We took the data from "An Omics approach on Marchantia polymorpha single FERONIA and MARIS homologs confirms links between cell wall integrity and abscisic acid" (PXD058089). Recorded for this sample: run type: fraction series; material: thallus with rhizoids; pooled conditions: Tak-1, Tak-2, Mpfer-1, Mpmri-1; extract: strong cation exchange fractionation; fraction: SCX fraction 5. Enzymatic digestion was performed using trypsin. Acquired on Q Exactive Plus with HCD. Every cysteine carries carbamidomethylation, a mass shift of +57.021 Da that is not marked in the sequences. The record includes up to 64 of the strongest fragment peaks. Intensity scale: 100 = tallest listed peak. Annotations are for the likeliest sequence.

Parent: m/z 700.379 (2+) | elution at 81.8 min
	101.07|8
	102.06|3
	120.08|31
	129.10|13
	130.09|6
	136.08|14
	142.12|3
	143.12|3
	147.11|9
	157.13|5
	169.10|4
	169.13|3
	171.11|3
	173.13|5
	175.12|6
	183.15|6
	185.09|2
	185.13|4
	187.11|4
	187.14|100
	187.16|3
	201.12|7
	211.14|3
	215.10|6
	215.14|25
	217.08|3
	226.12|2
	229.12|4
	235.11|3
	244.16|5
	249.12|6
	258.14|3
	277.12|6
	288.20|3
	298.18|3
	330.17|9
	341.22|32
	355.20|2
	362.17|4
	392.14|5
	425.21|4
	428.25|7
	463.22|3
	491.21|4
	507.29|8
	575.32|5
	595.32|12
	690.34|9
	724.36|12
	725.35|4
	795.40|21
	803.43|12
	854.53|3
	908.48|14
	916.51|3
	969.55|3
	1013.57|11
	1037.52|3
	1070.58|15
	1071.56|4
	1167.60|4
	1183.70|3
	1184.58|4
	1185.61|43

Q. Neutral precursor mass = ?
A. Take the m/z, subtract 1.00728, multiply what remains by 2, and you get 1398.743 Da.

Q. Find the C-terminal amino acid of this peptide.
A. Lysine, written K.

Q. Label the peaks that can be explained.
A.
147.11 y1 +K
244.16 y2 +P
341.22 y3 +P
428.25 y4 +S
575.32 y5 +F
690.34 y6 +D
803.43 y7 +I
916.51 y8 +I
1013.57 y9 +P
507.29 y9++
1070.58 y10 +G
1185.61 y11 +D
215.14 b2 +TI
330.17 b3 +D
129.10 y1-H2O
130.09 y1-NH3
1167.60 y11-H2O
187.14 a2
183.15 internal-PI-CO
185.09 internal-SP
201.12 internal-ID-CO
211.14 internal-PI
229.12 internal-ID
235.11 internal-FS
463.22 internal-IDFS
120.08 imm F

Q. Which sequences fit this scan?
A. TIDGPIIDFSPPK - 0.99

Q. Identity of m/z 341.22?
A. m/z 341.22 is due to y3, that is, the last 3 residues (PPK), charge 1+.

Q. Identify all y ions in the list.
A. y1, y2, y3, y4, y5, y6, y7, y8, y9, y10 and y11.

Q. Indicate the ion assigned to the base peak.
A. The peak at m/z 187.14 is the ion a2, which here means the first 2 residues (TI), charge 1+, minus CO.

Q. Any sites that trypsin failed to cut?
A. No missed cleavages.